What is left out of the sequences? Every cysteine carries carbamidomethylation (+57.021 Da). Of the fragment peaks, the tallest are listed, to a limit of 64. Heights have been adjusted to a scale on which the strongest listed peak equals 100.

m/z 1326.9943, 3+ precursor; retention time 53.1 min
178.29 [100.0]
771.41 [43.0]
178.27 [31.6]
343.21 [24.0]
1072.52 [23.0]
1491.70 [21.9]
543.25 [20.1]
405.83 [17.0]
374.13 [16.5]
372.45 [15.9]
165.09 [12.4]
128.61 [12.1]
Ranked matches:
1. GGVEEALVENSVETRPPPWLPASPGHSLWDSNNIPAR, low
Explained peaks: 343.21 is y3 +PAR, 771.41 is y7, 1072.52 is y9 +WD, 543.25 is b6

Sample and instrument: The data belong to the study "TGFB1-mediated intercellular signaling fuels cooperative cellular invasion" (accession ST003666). In terms of species, the sample is from Homo sapiens. The study asks how leader and follower cell subpopulations, isolated from a collectively invading cancer cell population by image-guided selection (SaGA), communicate during cooperative invasion. Conditioned media from the two subpopulations were compared by label-free proteomics to define differences in their secreted proteins. Recorded for this sample: material: conditioned medium; strain: follower subpopulation. Enzyme: trypsin. Instrument and fragmentation method: Thermo Orbitrap Fusion Lumos Tribrid, HCD.